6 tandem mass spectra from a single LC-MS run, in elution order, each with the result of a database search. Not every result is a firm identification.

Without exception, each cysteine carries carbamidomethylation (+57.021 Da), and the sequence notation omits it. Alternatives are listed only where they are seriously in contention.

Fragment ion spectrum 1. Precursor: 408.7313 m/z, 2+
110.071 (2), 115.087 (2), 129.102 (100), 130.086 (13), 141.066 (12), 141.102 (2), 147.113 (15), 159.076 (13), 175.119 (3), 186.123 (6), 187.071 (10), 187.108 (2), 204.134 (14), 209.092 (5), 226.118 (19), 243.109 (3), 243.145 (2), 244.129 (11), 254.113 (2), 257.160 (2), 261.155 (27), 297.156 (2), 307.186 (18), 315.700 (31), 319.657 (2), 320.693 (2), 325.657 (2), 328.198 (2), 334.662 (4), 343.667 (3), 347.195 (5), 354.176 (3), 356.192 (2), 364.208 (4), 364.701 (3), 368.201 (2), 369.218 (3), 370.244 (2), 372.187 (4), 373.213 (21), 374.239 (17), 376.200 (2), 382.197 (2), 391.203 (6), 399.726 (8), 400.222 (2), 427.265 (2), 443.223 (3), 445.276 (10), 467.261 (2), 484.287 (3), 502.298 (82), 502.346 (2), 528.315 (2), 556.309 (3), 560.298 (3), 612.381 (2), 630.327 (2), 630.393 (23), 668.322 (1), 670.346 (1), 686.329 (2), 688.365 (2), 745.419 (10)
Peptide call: ADKGALGGK
ID confidence: strong, 90%
Other possibilities: none in contention
Matched intensity: 81%
Labelled peaks:
129.10	y1-H2O
130.09	y1-NH3
147.11	y1
159.08	a2
186.12	y2-H2O
187.07	b2
187.11	y2-NH3
204.13	y2
243.15	y3-H2O
244.13	y3-NH3
257.16	internal KGA
261.16	y3
297.16	b3-H2O
307.19	y7-NH3^2
315.70	y7^2
354.18	b4-H2O
364.21	y8-H2O^2
364.70	y8-NH3^2
370.24	internal KGAL
372.19	b4
373.21	y8^2
374.24	y4
399.73	precursor-H2O^2
400.22	precursor-NH3^2
443.22	b5
445.28	y5
502.30	y6
528.32	a6
556.31	b6
630.39	y7
670.35	b8
745.42	y8

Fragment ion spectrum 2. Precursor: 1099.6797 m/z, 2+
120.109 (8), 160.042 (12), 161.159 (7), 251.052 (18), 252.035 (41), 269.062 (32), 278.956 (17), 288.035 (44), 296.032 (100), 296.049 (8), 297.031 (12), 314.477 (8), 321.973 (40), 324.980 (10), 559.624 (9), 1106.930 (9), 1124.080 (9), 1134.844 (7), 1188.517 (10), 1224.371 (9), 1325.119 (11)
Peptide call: no confident match

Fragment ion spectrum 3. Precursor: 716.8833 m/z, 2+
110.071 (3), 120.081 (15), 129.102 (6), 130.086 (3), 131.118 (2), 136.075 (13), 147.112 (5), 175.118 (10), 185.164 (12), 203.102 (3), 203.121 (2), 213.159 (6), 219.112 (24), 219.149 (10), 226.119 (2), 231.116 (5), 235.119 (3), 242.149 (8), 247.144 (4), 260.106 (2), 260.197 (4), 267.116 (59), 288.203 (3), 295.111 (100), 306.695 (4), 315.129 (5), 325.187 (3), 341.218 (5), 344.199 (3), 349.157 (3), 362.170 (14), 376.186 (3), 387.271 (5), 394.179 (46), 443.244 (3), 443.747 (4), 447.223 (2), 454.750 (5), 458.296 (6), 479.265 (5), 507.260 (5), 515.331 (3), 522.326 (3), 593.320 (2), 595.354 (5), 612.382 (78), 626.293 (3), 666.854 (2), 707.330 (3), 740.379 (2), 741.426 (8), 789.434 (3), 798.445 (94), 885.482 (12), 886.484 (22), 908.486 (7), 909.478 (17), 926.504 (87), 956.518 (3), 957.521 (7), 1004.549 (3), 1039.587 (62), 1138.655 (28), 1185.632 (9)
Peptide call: YMVIQGEPGAVIR
ID confidence: very strong, 99%
Other possibilities: none in contention
Matched intensity: 78%
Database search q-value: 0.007
Labelled peaks:
136.08	immonium Y
175.12	y1
185.16	internal VI-CO
203.12	internal MV-CO
213.16	internal VI
226.12	internal PGA
231.12	internal MV
242.15	internal IQ
267.12	a2
288.20	y2
295.11	b2
306.70	y6^2
315.13	internal QGE
325.19	internal PGAV
341.22	internal VIQ
344.20	internal MVI
387.27	y3
394.18	b3
454.75	y9-H2O^2
479.27	a4
507.26	b4
515.33	y5
595.35	y6-NH3
612.38	y6
741.43	y7
798.45	y8
908.49	y9-H2O
909.48	y9-NH3
926.50	y9
1039.59	y10
1138.66	y11
Further peaks fit a co-eluting peptide: VFDLAPHEYVLK/2 at m/z 715.89, with y1 147.11, b2 247.14, y2 260.20, b3 362.17, y4 522.33, y7 885.48, y8 956.52

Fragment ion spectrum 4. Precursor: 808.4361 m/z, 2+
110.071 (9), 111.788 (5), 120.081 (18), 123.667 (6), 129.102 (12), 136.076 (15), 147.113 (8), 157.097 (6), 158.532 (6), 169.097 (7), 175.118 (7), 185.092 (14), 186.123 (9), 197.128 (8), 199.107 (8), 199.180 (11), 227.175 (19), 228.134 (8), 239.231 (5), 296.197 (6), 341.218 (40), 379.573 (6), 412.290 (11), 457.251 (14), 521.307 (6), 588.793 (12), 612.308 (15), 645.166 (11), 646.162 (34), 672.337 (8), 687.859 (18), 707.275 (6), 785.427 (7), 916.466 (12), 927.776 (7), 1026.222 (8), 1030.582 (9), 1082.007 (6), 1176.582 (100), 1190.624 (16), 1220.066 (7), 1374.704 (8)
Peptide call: ILNVPYMLNTPQGR
ID confidence: very strong, 98%
Other possibilities: none in contention
Matched intensity: 49%
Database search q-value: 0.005
Labelled peaks:
136.08	immonium Y
175.12	y1
197.13	internal VP
199.11	internal TP
199.18	a2
227.18	b2
228.13	internal LN
341.22	b3
457.25	y4
588.79	y10^2
672.34	y6
785.43	y7
916.47	y8
1176.58	y10

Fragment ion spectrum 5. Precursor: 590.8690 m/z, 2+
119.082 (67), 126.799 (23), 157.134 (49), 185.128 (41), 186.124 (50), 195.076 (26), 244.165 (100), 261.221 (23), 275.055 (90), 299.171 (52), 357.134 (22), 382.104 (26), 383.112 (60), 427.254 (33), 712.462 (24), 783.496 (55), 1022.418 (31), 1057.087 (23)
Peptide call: ALNVALEIIPK
ID confidence: strong, 95%
Other possibilities: none in contention
Matched intensity: 45%
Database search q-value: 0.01
Labelled peaks:
157.13	a2
185.13	b2
244.17	y2
299.17	b3
427.25	internal ALEI
712.46	y6
783.50	y7

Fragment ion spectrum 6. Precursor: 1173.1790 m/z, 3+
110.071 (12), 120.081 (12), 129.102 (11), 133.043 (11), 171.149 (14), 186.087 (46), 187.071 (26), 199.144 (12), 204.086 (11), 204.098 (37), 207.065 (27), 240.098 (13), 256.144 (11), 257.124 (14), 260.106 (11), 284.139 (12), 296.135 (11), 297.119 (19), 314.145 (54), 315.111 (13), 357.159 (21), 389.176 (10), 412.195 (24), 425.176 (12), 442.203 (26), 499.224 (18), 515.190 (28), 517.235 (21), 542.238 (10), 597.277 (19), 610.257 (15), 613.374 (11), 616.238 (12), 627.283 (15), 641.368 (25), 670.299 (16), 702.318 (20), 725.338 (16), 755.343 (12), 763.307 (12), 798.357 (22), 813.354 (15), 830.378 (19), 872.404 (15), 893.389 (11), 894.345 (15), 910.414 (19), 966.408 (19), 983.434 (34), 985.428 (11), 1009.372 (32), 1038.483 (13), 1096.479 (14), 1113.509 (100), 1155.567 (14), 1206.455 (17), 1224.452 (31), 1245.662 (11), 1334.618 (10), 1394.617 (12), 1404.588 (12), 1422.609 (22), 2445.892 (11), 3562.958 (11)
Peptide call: no peptide assigned

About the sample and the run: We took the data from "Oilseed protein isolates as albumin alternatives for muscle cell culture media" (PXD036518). Recorded for this sample: organism: Brassica napus; material: rapeseed protein isolate; extract: alkaline extraction, acid precipitation, soluble at pH 7.2, ultrafiltration 3 kDa. Digested with trypsin. The peptide ions were fragmented by HCD; the mass spectrometer was Orbitrap Exploris 480.